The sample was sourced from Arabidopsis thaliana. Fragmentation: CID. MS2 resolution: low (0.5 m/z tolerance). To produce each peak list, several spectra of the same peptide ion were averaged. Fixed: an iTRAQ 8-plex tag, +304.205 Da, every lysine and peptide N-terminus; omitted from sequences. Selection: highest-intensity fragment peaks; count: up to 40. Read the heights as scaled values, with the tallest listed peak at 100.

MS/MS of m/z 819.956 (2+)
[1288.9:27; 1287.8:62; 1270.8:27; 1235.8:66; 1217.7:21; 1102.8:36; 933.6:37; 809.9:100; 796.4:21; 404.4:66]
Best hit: VIM[Oxidation]SSPLSTDLR
Reliability: 0.60
Other candidates: anything else, 0.40
Assignments:
[1288.9:27 (?); 1287.8:62 (?); 1270.8:27 (?); 1235.8:66 (y_11); 1217.7:21 (y_11-H2O); 1102.8:36 (?); 933.6:37 (?); 809.9:100 (?); 796.4:21 (?); 404.4:66 (b_1)]